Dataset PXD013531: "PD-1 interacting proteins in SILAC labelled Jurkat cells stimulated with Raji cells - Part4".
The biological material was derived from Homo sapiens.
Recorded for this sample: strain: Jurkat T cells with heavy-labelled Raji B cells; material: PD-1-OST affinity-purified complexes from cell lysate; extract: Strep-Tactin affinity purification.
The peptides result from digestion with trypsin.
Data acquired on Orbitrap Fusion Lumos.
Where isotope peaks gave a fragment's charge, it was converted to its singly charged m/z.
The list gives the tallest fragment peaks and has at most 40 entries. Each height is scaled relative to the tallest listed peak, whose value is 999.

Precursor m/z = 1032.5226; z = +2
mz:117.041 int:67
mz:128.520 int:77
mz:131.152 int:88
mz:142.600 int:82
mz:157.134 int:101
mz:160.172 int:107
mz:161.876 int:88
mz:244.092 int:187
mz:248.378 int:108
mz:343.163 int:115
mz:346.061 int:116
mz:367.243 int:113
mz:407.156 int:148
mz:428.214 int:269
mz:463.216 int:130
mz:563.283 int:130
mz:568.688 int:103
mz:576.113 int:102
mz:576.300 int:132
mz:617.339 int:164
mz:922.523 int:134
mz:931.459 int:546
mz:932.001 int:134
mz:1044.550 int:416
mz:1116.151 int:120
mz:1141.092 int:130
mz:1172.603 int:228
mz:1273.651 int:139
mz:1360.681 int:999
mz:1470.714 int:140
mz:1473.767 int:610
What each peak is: 617.339 y5 | 931.459 y8 +AQD | 1044.550 y9 +L | 1172.603 y10 +Q | 1273.651 y11 +T | 1360.681 y12 +S | 1473.767 y13 +L | 428.214 b4 | 157.134 a2 | 244.092 internal QD | 407.156 internal QDY | 463.216 internal SEFV
Sequence: AIQDYLSTQLAQDSEFVK[+8.0142], 90%
Intensity explained: 65%
Cleavages seen: 8 of 17
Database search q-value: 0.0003
Measured neutral mass: 2063.031 Da